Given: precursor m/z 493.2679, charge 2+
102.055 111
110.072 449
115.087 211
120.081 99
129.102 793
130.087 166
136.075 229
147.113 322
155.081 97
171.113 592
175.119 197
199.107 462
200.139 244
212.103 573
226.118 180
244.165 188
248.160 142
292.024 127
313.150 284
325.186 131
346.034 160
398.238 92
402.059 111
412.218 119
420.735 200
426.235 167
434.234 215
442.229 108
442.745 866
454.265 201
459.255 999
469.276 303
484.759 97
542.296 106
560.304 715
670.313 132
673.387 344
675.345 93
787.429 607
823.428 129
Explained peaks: {"147.113": "y1", "248.160": "y2", "459.255": "y4", "560.304": "y5", "673.387": "y6", "787.429": "y7", "442.745": "y8++", "199.107": "b2", "313.150": "b3", "426.235": "b4", "129.102": "y1-H2O", "130.087": "y1-NH3", "442.229": "y4-NH3", "542.296": "y5-H2O", "434.234": "y8-NH3++", "171.113": "a2", "398.238": "a4", "484.759": "prec-NH3++", "212.103": "PN internal", "325.186": "PNI internal"}
Candidate sequences: {"TPNITPNTK": "confident, 99%"}
PTMs: none; Precursor error: -2.8 ppm; Share of listed intensity explained: 69%; Cleavages seen: 7 of 8; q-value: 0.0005; Measured neutral mass: 984.521 Da; Order not fixed by the main ion series: P6-N7

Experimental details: The sample under study is from Mus musculus. The sample was digested using trypsin. Instrument: Q Exactive.